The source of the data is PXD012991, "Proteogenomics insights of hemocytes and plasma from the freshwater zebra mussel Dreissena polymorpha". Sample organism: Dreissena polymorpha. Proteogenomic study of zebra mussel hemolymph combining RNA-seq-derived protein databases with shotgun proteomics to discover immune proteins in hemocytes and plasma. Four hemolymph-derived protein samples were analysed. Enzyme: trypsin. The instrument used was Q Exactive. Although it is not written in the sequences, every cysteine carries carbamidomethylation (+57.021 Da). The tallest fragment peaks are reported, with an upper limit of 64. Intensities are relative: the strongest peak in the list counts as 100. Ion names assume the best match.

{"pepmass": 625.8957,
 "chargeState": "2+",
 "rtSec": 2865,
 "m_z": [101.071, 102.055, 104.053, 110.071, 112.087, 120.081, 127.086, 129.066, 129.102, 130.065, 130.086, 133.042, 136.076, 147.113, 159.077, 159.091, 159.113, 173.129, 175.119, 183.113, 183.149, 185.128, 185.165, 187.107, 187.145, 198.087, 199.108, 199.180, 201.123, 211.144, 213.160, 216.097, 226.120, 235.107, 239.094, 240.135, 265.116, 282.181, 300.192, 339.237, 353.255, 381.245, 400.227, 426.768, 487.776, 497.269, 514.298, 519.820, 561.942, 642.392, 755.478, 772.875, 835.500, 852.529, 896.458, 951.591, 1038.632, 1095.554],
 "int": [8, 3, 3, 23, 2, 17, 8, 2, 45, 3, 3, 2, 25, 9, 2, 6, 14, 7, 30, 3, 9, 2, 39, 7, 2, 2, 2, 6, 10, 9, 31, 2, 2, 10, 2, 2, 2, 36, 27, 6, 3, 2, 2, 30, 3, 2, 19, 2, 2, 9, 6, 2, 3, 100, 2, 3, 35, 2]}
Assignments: Imm-E (102.055) | Imm-R-NH3 (112.087) | int(VS-CO) (159.113) | y1 (175.119) | int(PL-CO) (183.149) | a2 (185.165) | int(VS) (187.107) | int(PL) (211.144) | b2 (213.160) | b3-H2O (282.181) | b3 (300.192) | int(PLK) (339.237) | b4-H2O (381.245) | y7++ (426.768) | y4-NH3 (497.269) | y4 (514.298) | y9++ (519.820) | y5 (642.392) | y6 (755.478) | y7-NH3 (835.500) | y7 (852.529) | y8 (951.591) | y9 (1038.632)
Best candidate: LVSVPLKPIER
ID confidence: firm
Modifications: none
Monoisotopic mass: 1249.7758 Da
Mass error: +0.8 ppm
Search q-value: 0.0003
Protein match: Reelin (DPMN_004902, A0A9D4RW06)
Residues whose order the peaks leave open: L1-V2, P8-E10